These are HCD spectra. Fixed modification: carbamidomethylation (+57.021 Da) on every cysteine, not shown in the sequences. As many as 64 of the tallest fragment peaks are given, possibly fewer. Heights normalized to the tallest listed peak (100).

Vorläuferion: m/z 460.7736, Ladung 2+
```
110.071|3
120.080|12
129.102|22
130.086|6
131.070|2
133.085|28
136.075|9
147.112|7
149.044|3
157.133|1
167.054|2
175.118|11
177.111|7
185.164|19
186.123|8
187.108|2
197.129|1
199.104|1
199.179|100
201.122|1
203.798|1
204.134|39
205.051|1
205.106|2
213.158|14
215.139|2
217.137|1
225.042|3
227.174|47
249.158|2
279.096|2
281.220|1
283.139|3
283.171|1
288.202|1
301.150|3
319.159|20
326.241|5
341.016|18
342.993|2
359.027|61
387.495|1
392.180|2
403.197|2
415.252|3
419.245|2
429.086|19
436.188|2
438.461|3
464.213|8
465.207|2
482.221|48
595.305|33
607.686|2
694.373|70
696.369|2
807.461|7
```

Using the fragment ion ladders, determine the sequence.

Precursor m/z 460.7736, charge 2+, neutral mass 919.533 Da.

y ladder (C-terminus first), start = water + proton (19.018):
y1 147.112: +128.094 = K
y2 204.134: +57.022 = G
y3 319.159: +115.025 = D
y4 482.221: +163.062 = Y
y5 595.305: +113.084 = L/I
y6 694.373: +99.068 = V
y7 807.461: +113.088 = L/I
Taking the last y ion from MH+ leaves 113.08 = L/I

b series from the N-terminal end, starting value H+ (1.007):
b2 227.174: +226.167 = possibly L/I + L/I
b3 326.241: +99.067 = V

The sequence assigned to this spectrum is LLVIYDGK, and its computed mass is 919.538 Da. The mass differences alone cannot distinguish L from I.

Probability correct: 99%
Explained peaks: 147.112 (y1), 204.134 (y2), 319.159 (y3), 482.221 (y4), 595.305 (y5), 694.373 (y6), 807.461 (y7), 227.174 (b2), 326.241 (b3), 129.102 (y1-18), 130.086 (y1-17), 186.123 (y2-18), 187.108 (y2-17), 301.150 (y3-18), 464.213 (y4-18), 199.179 (a2), 185.164 (internal LV-28), 213.158 (internal LV), 279.096 (internal YD), 392.180 (internal IYD), 136.075 (Imm-Y)